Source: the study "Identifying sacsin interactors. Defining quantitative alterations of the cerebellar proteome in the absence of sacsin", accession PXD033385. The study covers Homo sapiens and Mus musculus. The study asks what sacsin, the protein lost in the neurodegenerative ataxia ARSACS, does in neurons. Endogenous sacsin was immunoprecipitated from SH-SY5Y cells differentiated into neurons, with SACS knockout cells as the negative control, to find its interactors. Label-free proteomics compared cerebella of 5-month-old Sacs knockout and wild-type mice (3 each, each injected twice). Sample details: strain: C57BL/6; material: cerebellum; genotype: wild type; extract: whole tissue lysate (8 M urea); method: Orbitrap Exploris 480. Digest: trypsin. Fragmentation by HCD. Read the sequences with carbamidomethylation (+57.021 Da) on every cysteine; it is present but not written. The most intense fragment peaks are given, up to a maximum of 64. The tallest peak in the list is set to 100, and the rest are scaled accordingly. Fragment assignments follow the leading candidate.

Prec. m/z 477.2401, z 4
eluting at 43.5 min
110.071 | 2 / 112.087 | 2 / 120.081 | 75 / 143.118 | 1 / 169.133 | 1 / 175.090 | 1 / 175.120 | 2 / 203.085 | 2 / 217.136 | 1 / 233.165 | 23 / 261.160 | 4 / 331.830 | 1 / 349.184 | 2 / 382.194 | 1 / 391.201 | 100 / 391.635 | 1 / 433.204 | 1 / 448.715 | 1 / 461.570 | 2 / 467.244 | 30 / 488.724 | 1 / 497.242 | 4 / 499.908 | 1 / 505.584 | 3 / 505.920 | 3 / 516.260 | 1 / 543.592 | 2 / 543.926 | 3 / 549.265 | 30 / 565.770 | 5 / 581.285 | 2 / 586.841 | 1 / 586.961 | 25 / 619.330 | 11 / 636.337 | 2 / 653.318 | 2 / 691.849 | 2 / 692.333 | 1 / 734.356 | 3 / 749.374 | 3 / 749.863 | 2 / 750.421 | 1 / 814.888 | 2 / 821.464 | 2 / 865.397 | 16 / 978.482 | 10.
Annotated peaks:
mz,ion
175.12,y1 +R
349.18,y3 +SS
391.20,y6++ +FRE
448.72,y7++ +D
497.24,y8++ +P
331.83,y8+++
565.77,y9++ +H
467.24,y11+++ +LR
505.58,y12+++ +D
549.27,y13+++ +M
586.96,y14+++ +L
261.16,b2 +FL
382.19,y6-H2O++
488.72,y8-NH3++
691.85,y11-NH3++
814.89,y13-NH3++
233.17,a2
516.26,MDLR internal
110.07,H immonium
112.09,R-NH3 immonium
120.08,F immonium
505.92,y12+++ isotope
Call: FLMDLRHPDFRESSR
ID confidence: 99%
Chemical formula: C83H128N26O24S | Mass error: -0.1 ppm | Protein: Isoform 2 of Syntaxin-binding protein 1 (STXBP1, P61764-2) | Precursor neutral mass: 1904.931 Da | Stretches of unproven order: L5-R6, F10-E12